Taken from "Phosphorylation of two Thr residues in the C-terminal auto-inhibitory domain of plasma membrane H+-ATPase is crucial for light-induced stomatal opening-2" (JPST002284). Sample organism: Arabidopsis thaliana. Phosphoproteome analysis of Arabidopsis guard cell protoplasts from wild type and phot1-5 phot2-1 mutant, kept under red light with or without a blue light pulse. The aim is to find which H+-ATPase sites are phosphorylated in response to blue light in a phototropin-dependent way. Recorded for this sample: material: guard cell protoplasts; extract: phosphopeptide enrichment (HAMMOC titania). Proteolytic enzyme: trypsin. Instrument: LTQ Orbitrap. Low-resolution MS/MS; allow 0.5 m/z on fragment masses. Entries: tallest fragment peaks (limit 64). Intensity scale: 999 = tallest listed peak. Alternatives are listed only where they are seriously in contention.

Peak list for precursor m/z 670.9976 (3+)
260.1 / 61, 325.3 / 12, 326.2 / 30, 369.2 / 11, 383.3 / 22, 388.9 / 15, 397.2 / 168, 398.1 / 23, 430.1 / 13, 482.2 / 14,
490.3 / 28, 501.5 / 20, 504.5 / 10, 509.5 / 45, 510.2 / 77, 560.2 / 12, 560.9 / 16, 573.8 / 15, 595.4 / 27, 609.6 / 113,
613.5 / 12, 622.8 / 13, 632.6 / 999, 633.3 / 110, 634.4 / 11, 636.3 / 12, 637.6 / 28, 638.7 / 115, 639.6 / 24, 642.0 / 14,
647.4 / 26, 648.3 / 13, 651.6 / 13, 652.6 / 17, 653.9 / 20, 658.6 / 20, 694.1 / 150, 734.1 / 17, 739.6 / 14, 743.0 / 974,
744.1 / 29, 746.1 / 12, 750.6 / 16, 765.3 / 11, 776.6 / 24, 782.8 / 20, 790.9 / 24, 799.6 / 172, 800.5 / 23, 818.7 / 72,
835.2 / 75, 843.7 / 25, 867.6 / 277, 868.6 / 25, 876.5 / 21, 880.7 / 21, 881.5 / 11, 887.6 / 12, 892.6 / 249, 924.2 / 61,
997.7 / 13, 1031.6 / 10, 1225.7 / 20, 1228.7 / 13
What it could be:
1) QVDALPAVAS[Phospho]VDDFKDIK | firm
Modifications: phosphorylation on S10 | Mass error: -0.1 ppm | Explained intensity: 78% | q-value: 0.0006
What each peak is:
ion	m/z
y2	260.1
b4-NH3	397.2
b4-NH3+i	398.1
b5-NH3	510.2
y10^2	609.6
b13-H3PO4^2	632.6
precursor-H3PO4^3	638.7
y13-H3PO4^2 or y12^2	694.1
y13^2	743.0
y14^2	799.6
y15^2	835.2
y16-H3PO4^2	843.7
b16-H2O^2	867.6
b16^2	876.5
y16^2	892.6
b17-H2O^2	924.2